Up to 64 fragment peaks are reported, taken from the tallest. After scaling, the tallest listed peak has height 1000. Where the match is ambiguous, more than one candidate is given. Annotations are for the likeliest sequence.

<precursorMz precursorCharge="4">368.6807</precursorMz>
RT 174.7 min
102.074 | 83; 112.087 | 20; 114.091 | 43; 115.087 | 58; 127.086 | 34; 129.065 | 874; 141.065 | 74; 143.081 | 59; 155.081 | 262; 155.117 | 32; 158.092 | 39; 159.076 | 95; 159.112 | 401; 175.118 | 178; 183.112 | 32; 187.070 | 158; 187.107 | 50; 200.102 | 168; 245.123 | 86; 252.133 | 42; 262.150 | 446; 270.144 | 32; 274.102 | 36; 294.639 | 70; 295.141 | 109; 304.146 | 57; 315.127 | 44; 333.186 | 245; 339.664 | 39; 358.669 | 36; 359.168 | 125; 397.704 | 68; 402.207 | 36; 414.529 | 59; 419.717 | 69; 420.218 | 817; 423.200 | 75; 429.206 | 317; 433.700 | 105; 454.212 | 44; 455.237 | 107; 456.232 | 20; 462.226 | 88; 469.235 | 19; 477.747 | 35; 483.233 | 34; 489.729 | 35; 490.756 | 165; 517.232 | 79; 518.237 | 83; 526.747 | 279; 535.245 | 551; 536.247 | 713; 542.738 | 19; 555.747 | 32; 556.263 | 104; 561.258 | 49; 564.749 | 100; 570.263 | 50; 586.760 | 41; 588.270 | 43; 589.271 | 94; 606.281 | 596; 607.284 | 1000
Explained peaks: none
Candidates, best first: no reliable match
Observed mass: 1470.694 Da

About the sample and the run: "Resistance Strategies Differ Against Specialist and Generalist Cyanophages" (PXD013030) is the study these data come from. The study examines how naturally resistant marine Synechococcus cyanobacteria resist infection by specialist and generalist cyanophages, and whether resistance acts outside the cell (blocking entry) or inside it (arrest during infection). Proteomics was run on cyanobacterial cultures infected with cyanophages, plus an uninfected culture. Cleavage enzyme: trypsin. Instrument used: Q Exactive. Fragmentation used: HCD.